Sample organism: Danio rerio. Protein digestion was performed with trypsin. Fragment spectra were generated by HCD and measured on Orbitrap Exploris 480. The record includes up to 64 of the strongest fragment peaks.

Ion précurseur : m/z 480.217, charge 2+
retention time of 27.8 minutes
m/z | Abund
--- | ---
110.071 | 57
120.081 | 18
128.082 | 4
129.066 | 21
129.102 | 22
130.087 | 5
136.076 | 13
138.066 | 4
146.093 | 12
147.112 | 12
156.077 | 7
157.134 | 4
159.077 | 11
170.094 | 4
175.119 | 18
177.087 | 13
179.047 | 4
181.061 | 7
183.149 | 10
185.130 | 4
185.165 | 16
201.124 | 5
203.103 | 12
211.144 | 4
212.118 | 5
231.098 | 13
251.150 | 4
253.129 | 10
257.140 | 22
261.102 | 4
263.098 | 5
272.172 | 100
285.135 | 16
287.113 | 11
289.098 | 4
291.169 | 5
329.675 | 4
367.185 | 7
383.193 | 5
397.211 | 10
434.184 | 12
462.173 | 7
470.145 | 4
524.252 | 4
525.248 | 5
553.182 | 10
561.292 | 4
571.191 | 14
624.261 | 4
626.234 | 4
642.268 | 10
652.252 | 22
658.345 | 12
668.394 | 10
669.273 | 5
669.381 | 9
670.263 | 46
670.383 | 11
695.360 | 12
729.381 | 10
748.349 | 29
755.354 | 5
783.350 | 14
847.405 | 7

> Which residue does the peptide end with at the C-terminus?
Serine, S.

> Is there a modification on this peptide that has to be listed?
Yes, the peptide bears carbamidomethylation on C3.

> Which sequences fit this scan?
HGC[Carbamidomethyl]DTVIAS
Est. probability: 98%
Other possibilities: none in contention

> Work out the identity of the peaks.
y2 177.087, b4 470.145, b5 571.191, b6 670.263, b7 783.350, y2-H2O 159.077, b5-H2O 553.182, b6-H2O 652.252, a6 642.268, a7 755.354, imm. H 110.071